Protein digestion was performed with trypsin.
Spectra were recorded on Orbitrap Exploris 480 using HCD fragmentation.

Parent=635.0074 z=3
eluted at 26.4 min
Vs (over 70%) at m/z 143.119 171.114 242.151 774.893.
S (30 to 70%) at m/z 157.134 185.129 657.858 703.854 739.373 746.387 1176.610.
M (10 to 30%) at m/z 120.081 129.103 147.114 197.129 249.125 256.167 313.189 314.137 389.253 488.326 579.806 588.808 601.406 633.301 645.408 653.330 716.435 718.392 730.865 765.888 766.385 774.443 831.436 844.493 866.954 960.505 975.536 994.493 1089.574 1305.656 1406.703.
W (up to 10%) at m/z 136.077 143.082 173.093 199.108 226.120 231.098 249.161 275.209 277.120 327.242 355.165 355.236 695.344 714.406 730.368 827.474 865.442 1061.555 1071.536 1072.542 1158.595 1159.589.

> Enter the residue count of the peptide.
Residues: 18.

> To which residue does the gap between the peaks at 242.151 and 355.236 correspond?
Gap of 113.085 observed, consistent with residue mass 113.084 for leucine or isoleucine (L/I).

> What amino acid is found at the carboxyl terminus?
It is lysine (K).

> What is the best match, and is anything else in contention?
GLALAATESNMQDLVNKK [99%]

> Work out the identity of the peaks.
143.119 = a2, 242.151 = b3, 171.114 = b2, 774.893 = y14++, 739.373 = y13++, 703.854 = y12++, 1176.610 = y10, 157.134 = internal-LA-CO, 185.129 = internal-LA, 389.253 = y3, 866.954 = y16++, 844.493 = y7, 831.436 = y15++, 766.385 = y14-NH3++, 716.435 = y6, 1089.574 = y9, 975.536 = y8, 579.806 = y10-H2O++, 256.167 = internal-ALA, 588.808 = y10++, 1305.656 = y11, 601.406 = y5, 129.103 = y1-H2O, 765.888 = y14-H2O++, 488.326 = y4, 653.330 = y11++, 730.865 = y13-NH3++, 147.114 = y1, 1406.703 = y12, 1159.589 = y10-NH3, 730.368 = y13-H2O++, 695.344 = y12-NH3++, 355.236 = b4, 231.098 = internal-TE, 327.242 = a4, 827.474 = y7-NH3, 1158.595 = y10-H2O, 1072.542 = y9-NH3, 143.082 = internal-AA, 275.209 = y2, 173.093 = internal-AT
Probable co-eluting peptide: RFEEALPTDAETAAAALK/3 at m/z 635.33, with 633.301 = b5, 746.387 = b6, 774.443 = y8, 960.505 = y10, 1061.555 = y11